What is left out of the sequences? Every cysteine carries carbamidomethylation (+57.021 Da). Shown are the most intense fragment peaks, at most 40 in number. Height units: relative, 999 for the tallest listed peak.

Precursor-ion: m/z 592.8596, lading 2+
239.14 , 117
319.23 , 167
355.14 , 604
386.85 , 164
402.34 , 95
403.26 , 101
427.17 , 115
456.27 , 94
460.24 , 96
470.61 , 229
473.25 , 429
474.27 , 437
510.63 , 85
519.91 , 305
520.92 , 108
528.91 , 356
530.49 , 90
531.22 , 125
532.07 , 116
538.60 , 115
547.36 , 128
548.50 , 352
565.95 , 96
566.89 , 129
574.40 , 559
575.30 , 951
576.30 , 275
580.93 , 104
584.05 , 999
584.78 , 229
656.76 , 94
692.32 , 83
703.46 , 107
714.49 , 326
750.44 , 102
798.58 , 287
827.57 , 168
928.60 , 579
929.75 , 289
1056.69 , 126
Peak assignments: y7 (714.49), y8 +I (827.57), y9 +T (928.60), y10 +Q (1056.69), y10++ (528.91), b10++ (548.50), b2-H2O (239.14), parent-H2O++ (584.05), y9 iso1 (929.75)
Peptide: KQTISRPKGVA, probability 99%
Monoisotopic mass: 1183.7037 Da
Order not shown by the fragments: S5-V10

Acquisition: organism=Homo sapiens. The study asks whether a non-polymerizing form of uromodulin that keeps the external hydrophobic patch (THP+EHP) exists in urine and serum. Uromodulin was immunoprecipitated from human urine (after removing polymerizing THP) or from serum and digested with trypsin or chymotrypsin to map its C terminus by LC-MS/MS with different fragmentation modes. Conditions of this sample: method: Orbitrap Fusion Lumos, chymotrypsin digest, CID. Peptides were generated by digestion with chymotrypsin. Peptides were fragmented with CID. Fragments were measured at unit resolution, so match them within 0.5 m/z.